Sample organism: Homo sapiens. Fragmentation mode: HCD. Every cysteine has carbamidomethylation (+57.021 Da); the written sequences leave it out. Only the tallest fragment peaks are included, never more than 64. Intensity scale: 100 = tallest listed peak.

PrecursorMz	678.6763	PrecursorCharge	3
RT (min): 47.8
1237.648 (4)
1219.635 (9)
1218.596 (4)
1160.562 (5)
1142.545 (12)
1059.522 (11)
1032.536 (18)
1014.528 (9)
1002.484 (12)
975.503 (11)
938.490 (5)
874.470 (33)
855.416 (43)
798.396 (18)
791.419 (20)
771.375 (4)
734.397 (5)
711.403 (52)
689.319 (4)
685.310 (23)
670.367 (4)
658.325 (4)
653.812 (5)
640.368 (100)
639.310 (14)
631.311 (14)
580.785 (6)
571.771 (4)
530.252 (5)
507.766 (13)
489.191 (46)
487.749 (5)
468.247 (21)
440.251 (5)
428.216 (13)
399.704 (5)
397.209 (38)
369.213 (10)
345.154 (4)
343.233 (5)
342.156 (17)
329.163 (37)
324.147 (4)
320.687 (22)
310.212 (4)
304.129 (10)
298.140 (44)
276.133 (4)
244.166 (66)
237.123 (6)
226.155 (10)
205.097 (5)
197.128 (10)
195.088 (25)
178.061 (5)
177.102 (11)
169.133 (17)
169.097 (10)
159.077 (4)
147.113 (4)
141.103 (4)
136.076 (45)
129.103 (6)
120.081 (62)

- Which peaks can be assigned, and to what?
  immonium F 120.081 | y1-H2O 129.103 | immonium Y 136.076 | internal AP-CO 141.103 | y1 147.113 | internal GT 159.077 | internal AP 169.097 | internal PV-CO 169.133 | internal GF-CO 177.102 | b2 195.088 | internal PV 197.128 | internal GF 205.097 | y2-H2O 226.155 | y2 244.166 | internal PAE 298.140 | internal PVL 310.212 | y6 2+ 320.687 | b3-H2O 324.147 | b3 342.156 | y3 343.233 | internal PAEV 397.209 | b7 2+ 399.704 | b8 2+ 428.216 | b4 489.191 | y10-H2O 2+ 507.766 | b10 2+ 530.252 | b11-H2O 2+ 571.771 | b11 2+ 580.785 | y6 640.368 | b6 685.310 | y7 711.403 | b7-CH4SO 734.397 | b8-CH4SO 791.419 | b7 798.396 | b8 855.416 | y8 874.470 | b9-CH4SO 938.490 | y9 975.503 | b9 1002.484 | y10-H2O 1014.528 | y10 1032.536 | b10 1059.522 | b11-H2O 1142.545 | b11 1160.562 | y12-H2O 1218.596

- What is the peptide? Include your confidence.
  * GHFM(ox)PVLGFGTYAPAEVPK, near certain, 99%

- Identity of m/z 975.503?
  The peak at m/z 975.503 belongs to y9, i.e. the last 9 residues (TYAPAEVPK), charge 1+.

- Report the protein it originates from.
  Aldo-keto reductase family 1 member C1 (AKR1C1, Q04828), residues 13 to 31 (other genes whose proteins hold it: 1).